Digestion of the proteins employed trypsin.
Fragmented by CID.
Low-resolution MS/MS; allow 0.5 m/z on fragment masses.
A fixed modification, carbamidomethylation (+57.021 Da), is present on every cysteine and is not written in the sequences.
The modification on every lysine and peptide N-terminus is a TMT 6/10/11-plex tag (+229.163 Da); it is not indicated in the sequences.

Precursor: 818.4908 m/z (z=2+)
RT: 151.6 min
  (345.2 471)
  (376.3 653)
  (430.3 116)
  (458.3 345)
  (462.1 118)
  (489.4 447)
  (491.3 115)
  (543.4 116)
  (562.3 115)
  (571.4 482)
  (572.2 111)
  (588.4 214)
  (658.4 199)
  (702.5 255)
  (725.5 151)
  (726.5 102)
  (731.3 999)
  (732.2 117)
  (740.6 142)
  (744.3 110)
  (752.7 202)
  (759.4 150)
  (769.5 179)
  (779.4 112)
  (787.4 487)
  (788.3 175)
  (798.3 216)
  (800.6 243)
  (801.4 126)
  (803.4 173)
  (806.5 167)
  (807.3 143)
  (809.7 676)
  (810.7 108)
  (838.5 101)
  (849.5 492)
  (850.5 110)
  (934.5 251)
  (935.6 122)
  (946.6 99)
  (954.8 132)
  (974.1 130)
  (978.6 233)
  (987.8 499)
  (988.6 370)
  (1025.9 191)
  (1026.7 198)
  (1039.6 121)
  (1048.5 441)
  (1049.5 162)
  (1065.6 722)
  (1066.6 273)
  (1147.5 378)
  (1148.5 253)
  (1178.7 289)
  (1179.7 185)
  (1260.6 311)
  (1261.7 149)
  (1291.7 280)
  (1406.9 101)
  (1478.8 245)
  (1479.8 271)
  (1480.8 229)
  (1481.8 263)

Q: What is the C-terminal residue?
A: Lysine (K).

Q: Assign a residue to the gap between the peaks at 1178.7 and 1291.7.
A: Subtraction gives 113.0, which matches the residue mass of leucine or isoleucine (L/I) (113.1).

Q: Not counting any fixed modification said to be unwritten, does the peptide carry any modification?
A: No, none.

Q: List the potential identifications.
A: DLLSEFNVLK - 0.99

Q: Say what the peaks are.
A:
  376.3 y1
  489.4 y2
  588.4 y3
  702.5 y4
  849.5 y5
  978.6 y6
  1065.6 y7
  1178.7 y8
  1291.7 y9
  345.2 b1
  458.3 b2
  571.4 b3
  658.4 b4
  787.4 b5
  934.5 b6
  1048.5 b7
  1147.5 b8
  1260.6 b9
  430.3 a2
  543.4 a3
  759.4 a5
  809.7 p-H2O²⁺
  572.2 b3 iso1
  788.3 b5 iso1
  850.5 y5 iso1
  935.6 b6 iso1
  1049.5 b7 iso1
  1066.6 y7 iso1
  1148.5 b8 iso1
  1179.7 y8 iso1
  1261.7 b9 iso1

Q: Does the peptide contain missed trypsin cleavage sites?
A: No.

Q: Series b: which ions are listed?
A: b1, b2, b3, b4, b5, b6, b7, b8 and b9.

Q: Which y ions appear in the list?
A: y1, y2, y3, y4, y5, y6, y7, y8 and y9.